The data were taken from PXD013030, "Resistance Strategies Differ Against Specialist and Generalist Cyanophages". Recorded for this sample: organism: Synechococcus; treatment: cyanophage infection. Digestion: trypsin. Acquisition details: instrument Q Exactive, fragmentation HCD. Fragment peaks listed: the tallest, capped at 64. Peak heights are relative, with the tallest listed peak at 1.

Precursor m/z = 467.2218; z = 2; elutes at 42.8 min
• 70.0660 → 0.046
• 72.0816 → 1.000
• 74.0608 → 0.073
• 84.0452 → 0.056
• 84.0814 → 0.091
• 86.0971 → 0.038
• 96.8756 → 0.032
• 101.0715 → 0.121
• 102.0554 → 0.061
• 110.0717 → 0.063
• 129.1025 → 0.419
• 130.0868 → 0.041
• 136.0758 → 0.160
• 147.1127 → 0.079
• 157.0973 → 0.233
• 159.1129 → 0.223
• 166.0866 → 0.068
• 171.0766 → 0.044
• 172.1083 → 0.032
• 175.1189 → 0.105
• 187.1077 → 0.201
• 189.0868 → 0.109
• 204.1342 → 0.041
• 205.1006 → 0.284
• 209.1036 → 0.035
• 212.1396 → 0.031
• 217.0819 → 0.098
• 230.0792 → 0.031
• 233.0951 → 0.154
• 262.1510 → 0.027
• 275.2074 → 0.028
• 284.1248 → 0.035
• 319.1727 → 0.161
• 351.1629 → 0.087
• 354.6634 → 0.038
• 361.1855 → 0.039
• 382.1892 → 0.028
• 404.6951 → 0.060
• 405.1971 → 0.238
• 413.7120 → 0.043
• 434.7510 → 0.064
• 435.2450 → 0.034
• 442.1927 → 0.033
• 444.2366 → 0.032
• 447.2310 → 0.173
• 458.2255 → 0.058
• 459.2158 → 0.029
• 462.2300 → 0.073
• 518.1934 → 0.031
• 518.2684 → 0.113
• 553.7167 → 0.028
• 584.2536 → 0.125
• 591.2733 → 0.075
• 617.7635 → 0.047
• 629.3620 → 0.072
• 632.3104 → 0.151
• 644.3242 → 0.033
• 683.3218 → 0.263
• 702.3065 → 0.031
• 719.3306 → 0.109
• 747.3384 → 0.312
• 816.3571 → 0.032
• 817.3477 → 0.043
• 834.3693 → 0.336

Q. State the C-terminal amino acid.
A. Arginine [R].

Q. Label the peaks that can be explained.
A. 72.0816 (immonium V), 834.3693 (y8), 747.3384 (y7), 159.1129 (a2), 187.1077 (b2), 447.2310 (y4), 319.1727 (y3), 632.3104 (y6), 101.0715 (immonium Q), 518.2684 (y5), 175.1189 (y1), 84.0452 (immonium Q-NH3), 817.3477 (y8-NH3), 284.1248 (b3-H2O), 816.3571 (y8-H2O), 230.0792 (int DN), 262.1510 (y2)

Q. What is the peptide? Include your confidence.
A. VSDNAQGSR
Confidence: almost certain
Other contenders: -

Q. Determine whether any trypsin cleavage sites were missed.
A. None.

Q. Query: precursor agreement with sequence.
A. The deviation from the calculated m/z of 467.2229 is -2.3 ppm.